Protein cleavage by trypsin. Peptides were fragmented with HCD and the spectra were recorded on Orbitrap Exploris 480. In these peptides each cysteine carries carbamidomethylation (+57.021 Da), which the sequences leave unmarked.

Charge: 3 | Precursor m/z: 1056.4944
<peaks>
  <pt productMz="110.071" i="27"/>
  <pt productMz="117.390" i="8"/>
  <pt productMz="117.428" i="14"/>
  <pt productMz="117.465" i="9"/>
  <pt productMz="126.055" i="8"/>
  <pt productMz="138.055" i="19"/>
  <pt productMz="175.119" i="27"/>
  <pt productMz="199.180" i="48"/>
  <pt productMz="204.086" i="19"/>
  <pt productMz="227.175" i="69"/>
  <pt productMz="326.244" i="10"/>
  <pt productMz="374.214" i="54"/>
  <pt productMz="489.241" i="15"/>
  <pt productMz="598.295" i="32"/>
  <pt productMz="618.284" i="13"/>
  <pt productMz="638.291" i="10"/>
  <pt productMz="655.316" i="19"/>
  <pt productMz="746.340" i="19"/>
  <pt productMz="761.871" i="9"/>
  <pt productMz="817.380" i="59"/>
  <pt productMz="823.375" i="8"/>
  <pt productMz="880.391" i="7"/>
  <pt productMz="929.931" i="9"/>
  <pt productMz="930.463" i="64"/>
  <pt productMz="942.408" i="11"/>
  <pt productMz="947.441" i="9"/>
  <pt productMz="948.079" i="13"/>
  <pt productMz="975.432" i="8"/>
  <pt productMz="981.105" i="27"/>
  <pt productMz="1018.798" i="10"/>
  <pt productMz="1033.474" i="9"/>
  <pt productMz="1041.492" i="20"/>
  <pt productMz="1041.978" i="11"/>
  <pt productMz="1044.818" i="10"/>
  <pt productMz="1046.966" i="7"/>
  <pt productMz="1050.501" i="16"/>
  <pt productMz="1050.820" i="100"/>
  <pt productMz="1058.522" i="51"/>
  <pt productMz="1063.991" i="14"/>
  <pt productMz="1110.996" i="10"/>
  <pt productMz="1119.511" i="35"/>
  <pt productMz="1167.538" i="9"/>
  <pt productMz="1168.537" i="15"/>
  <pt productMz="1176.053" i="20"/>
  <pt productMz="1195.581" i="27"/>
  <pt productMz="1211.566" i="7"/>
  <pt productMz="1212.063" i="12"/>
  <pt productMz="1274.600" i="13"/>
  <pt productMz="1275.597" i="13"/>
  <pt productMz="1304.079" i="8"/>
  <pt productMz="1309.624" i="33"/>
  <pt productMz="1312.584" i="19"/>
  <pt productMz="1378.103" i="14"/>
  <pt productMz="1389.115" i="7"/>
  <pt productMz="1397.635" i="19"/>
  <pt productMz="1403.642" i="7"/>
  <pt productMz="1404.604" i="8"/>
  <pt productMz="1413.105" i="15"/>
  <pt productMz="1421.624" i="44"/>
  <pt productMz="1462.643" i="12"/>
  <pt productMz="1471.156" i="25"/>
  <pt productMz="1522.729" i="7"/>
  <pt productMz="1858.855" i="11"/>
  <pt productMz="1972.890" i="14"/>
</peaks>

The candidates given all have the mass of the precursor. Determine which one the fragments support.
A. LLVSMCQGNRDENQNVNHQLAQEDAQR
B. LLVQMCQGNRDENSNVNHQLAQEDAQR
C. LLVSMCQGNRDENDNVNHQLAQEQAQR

A: LLVSMCQGNRDENQNVNHQLAQEDAQR.

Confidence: secure, 99%
Peaks accounted for: 1050.820 (parent-NH3(3+)); 227.175 (b2); 930.463 (y8); 817.380 (y7); 374.214 (y3); 1058.522 (y9); 199.180 (a2); 1421.624 (y24(2+)); 1119.511 (b19(2+)); 1309.624 (y11); 598.295 (y10(2+)); 981.105 (y25(3+)); 110.071 (immonium H); 175.119 (y1); 1195.581 (y10); 1471.156 (y25(2+)); 1041.492 (y9-NH3); 1176.053 (b20(2+)); 1397.635 (b24(2+)); 746.340 (y6); 655.316 (y11(2+)); 1312.584 (y22(2+)); 1050.501 (parent-H2O(3+)); 1413.105 (y24-NH3(2+)); 489.241 (y4); 1168.537 (y20(2+)); 1972.890 (b17); 1378.103 (y23(2+)); 948.079 (y24(3+)); 1274.600 (b11); 1275.597 (b22(2+)); 618.284 (y5); 1462.643 (y25-NH3(2+)); 1212.063 (b21(2+) M+1); 1858.855 (b16); 1018.798 (y26(3+)); 326.244 (b3); 1110.996 (b19-NH3(2+)); 929.931 (b16(2+)); 947.441 (y16(2+)); 761.871 (y13(2+)); 1167.538 (b20-NH3(2+)); 1304.079 (y22-NH3(2+)); 823.375 (b14(2+)); 1522.729 (y13); 1403.642 (b12); 1389.115 (b24-NH3(2+)); 1211.566 (b21(2+)); 880.391 (b15(2+)); 1046.966 (b18-NH3(2+))